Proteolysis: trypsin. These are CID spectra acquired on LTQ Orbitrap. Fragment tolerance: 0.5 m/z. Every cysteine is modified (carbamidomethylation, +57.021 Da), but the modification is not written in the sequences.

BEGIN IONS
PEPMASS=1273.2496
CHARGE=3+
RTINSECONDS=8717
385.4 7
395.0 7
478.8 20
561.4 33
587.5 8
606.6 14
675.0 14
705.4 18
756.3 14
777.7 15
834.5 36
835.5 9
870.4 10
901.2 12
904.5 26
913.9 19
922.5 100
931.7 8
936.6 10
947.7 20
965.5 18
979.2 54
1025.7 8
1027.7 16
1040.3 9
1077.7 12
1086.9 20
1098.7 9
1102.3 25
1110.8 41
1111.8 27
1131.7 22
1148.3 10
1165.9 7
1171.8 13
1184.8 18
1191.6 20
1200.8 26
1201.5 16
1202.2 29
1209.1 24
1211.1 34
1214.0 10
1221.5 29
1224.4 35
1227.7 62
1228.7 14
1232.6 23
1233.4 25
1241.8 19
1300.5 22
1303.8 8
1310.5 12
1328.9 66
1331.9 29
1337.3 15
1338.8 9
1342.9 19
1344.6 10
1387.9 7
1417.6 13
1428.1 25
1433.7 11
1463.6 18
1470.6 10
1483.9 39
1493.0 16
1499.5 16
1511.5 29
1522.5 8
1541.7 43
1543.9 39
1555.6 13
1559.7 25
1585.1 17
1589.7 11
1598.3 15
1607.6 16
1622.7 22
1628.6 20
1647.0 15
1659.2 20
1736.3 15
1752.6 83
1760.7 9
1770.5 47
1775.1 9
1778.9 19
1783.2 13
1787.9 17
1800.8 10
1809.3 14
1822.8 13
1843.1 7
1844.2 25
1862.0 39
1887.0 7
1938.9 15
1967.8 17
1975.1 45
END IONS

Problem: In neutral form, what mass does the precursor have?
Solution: Applying (m/z − 1.00728) × 3 yields 3816.727 Da.

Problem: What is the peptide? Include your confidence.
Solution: {"SIQYTDAGEYVCTASNTIGQDSQSMYLEVQYAPK": "very high, 99%"}

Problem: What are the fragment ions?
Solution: 922.5 b17-18^2 or y16^2, 1752.6 b31^2, 1328.9 y11, 1227.7 b11, 979.2 y17^2, 1975.1 b18, 1541.7 b14-18, 1110.8 y9, 1483.9 b27-18^2, 1862.0 b17, 1543.9 y13, 834.5 y7, 1111.8 y9 iso1, 1559.7 b14, 947.7 y8, 1086.9 y19^2, 1241.8 y10, 1778.9 b32-18^2, 705.4 y6, 965.5 b9, 1787.9 b32^2, 1493.0 b27^2, 1647.0 b15, 606.6 y5, 1228.7 b11 iso1, 835.5 y7 iso1, 1760.7 b16, 931.7 b17^2, 1387.9 b12, 1165.9 y21^2

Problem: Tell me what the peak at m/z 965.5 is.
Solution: The signal at m/z 965.5 is annotated b9: the first 9 residues (SIQYTDAGE), charge 1+.

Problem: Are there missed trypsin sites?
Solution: None were missed.

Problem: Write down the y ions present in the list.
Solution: y5, y6, y7, y8, y9, y10, y11, y13, y17, y19 and y21.

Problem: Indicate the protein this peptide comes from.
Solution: Neural cell adhesion molecule 1 (NCAM1, P31836), residues 383 to 416.